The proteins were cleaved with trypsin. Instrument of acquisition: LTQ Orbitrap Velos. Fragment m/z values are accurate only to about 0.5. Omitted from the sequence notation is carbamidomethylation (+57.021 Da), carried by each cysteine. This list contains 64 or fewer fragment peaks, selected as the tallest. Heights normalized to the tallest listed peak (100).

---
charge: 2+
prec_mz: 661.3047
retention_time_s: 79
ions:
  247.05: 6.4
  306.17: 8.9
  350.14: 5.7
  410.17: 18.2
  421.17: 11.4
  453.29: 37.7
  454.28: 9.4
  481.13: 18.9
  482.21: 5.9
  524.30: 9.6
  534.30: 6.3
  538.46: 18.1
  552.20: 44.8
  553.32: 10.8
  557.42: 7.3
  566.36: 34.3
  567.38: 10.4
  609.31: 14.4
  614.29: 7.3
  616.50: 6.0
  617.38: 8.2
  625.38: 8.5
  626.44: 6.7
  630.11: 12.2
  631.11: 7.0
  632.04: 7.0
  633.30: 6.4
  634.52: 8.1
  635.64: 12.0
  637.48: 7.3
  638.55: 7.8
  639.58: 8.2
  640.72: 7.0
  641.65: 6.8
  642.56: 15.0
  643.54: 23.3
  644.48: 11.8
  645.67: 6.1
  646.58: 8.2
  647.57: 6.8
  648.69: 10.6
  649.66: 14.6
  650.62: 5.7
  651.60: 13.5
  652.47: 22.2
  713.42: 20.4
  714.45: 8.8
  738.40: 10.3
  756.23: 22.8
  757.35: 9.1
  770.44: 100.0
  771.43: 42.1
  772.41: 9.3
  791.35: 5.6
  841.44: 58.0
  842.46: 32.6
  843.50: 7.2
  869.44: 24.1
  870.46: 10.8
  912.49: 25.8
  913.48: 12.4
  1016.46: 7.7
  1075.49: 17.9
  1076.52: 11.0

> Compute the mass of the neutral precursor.
Mass (neutral) 1320.595 Da, computed as (m/z − 1.00728) × 2.

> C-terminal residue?
R (arginine).

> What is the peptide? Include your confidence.
#1 MDYAAGFIFMR 99%

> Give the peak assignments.
b2 247.05
y2 306.17
b3 410.17
y7(2+) 421.17
y3 453.29
y3+i 454.28
b4 481.13
b4+i 482.21
b5-H2O 534.30
y9(2+) 538.46
b5 552.20
b5+i 553.32
y4 566.36
y4+i 567.38
b6 609.31
prec-H2O(2+) 652.47
y5 713.42
y5+i 714.45
b7-H2O 738.40
b7 756.23
b7+i 757.35
y6 770.44
y6+i 771.43
y7 841.44
y7+i 842.46
b8 869.44
b8+i 870.46
y8 912.49
y8+i 913.48
b9 1016.46
y9 1075.49
y9+i 1076.52

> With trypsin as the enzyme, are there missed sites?
Zero.

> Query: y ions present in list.
y2, y3, y4, y5, y6, y7, y8 and y9.

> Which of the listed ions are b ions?
b2, b3, b4, b5, b6, b7, b8 and b9.

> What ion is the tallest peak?
m/z 770.44: y6, the last 6 residues (GFIFMR), charge 1+.